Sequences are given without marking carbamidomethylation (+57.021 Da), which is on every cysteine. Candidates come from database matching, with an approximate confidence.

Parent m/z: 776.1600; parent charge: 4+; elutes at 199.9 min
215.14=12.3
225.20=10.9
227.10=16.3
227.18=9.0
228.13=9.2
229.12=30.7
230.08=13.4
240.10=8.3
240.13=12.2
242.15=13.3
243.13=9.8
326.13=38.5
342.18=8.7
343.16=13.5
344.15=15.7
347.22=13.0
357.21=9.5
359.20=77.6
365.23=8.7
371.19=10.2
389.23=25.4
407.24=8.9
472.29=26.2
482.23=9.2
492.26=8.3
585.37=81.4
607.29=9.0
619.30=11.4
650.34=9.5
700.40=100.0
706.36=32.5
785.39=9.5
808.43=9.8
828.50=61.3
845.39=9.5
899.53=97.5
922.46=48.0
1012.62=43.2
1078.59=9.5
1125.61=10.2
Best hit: EVDLKDYEDQQKQLEQVIAKDLLPSR selected as M+1
Confidence in the match: fairly confident, 85%
Close rivals: none found
Chemical formula: C135H222N36O47
Intensity explained: 66%
Cleavages seen: 9 of 25
Protein: Fibrinogen alpha chain (FGA, P02671)
Protein positions: 191-216
Taxon: Homo sapiens
Stretches of unproven order: E1-V2, L4-V17, P24-R26
Fragment annotation:
215.14=12.3 (LE-CO internal)
225.20=10.9 (?)
227.10=16.3 (?)
227.18=9.0 (LL internal)
228.13=9.2 (y4-NH3++)
229.12=30.7 (b2)
230.08=13.4 (?)
240.10=8.3 (?)
240.13=12.2 (?)
242.15=13.3 (QL internal)
243.13=9.8 (LE internal)
326.13=38.5 (b3-H2O)
342.18=8.7 (y3-NH3)
343.16=13.5 (?)
344.15=15.7 (b3)
347.22=13.0 (?)
357.21=9.5 (?)
359.20=77.6 (y3)
365.23=8.7 (?)
371.19=10.2 (?)
389.23=25.4 (?)
407.24=8.9 (?)
472.29=26.2 (y4)
482.23=9.2 (?)
492.26=8.3 (?)
585.37=81.4 (y5)
607.29=9.0 (?)
619.30=11.4 (?)
650.34=9.5 (?)
700.40=100.0 (y6)
706.36=32.5 (?)
785.39=9.5 (?)
808.43=9.8 (?)
828.50=61.3 (y7)
845.39=9.5 (?)
899.53=97.5 (y8)
922.46=48.0 (?)
1012.62=43.2 (y9)
1078.59=9.5 (?)
1125.61=10.2 (?)

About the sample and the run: The biological source of the sample is Homo sapiens. Sample details: material: colon mucosa biopsy (sigmoid); clinical group: ulcerative colitis (non-inflamed tissue); method: nanoLC C18, Q Exactive Plus, positive DDA, label-free. The proteins underwent trypsin digestion. Note that fragmentation was by HCD.